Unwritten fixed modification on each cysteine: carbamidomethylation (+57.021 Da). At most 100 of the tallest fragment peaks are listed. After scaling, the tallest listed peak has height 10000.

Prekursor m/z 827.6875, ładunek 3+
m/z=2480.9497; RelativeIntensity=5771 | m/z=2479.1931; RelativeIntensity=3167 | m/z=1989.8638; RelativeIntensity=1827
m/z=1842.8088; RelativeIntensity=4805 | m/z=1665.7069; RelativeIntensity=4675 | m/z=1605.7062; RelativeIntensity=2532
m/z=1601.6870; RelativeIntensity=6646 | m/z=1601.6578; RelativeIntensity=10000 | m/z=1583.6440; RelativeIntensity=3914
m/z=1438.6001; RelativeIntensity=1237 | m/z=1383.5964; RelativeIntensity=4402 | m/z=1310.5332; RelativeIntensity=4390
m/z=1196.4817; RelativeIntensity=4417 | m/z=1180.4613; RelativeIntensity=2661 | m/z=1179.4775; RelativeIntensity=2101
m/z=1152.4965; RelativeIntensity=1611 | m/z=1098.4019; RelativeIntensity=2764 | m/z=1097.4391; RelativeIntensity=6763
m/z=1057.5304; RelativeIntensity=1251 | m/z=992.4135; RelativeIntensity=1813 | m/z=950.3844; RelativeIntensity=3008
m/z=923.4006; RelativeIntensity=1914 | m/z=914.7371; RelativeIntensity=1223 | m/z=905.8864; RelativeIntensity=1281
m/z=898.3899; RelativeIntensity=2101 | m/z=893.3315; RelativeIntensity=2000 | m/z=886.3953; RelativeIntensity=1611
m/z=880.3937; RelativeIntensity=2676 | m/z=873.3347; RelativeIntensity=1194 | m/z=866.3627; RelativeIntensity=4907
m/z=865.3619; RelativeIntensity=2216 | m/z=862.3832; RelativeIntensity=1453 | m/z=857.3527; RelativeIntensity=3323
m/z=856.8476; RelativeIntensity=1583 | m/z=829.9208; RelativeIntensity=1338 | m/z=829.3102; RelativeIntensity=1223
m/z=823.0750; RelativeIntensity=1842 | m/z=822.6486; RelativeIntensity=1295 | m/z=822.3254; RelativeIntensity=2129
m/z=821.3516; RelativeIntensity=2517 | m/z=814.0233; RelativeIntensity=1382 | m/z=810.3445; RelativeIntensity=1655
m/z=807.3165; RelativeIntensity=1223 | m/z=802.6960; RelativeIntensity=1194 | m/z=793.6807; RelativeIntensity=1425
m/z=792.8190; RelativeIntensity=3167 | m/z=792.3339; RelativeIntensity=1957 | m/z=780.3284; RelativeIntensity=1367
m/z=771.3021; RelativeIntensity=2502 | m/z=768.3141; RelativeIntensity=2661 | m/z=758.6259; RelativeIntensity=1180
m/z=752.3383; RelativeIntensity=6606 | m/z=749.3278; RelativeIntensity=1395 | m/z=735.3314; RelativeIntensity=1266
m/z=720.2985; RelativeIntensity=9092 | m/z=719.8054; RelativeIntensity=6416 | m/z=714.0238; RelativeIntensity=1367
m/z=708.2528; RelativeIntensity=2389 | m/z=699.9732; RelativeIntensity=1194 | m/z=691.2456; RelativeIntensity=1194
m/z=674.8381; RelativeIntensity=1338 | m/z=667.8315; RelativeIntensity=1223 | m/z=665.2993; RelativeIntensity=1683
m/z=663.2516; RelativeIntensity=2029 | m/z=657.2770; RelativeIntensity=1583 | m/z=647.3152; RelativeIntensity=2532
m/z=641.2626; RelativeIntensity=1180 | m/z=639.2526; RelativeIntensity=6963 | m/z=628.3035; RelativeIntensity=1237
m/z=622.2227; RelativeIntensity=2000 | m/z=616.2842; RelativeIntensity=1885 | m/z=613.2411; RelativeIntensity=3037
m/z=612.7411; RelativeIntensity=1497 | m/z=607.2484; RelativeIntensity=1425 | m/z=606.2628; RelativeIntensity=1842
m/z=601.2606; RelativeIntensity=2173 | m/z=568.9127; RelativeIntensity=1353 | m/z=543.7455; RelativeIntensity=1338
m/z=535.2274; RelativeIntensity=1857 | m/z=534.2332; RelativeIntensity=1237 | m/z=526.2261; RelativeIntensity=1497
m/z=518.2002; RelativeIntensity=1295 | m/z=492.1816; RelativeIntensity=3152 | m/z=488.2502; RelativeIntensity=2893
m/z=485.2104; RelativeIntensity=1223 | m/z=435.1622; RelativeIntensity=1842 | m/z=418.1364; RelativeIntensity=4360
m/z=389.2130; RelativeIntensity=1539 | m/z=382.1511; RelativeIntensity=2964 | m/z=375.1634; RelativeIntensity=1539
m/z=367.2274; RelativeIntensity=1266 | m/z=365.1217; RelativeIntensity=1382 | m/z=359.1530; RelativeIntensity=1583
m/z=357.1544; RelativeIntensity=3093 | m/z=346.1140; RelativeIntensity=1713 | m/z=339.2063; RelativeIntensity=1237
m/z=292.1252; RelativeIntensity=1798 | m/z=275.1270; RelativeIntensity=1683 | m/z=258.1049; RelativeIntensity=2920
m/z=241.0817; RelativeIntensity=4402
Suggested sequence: ITCLGM(+15.99)EEM(+15.99)VNQYQLFGCQQ [99%]
Modifications: oxidation on M6 and oxidation on M9 | Elemental formula: C103H161N27O36S4 | Calculated monoisotopic mass: 2480.0480 Da | Share of listed intensity explained: 36% | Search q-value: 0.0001 | Residues whose order the peaks leave open: I1-C3, G5-E7, C18-Q20
Annotated peaks:
258.1049	y2-NH3
346.1140	internal GCQ
357.1544	b3-H2O
375.1634	b3
389.2130	internal QLF
418.1364	y3-NH3
435.1622	y3
488.2502	b4
492.1816	y4
622.2227	y5-NH3
639.2526	y5
752.3383	y6
821.3516	b7
880.3937	y7
886.3953	b8-CH4SO
950.3844	b8
1097.4391	b9
1196.4817	b10
1310.5332	b11
1438.6001	b12
1583.6440	b13-H2O
1601.6578	b13
1665.7069	b14-CH4SO
1842.8088	b15
1989.8638	b16

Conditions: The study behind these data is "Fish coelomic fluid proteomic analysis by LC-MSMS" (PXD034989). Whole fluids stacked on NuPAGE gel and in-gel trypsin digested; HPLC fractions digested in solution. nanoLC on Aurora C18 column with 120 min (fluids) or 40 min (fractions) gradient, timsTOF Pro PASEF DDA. enzyme=trypsin. Mass spectrometer: timsTOF Pro.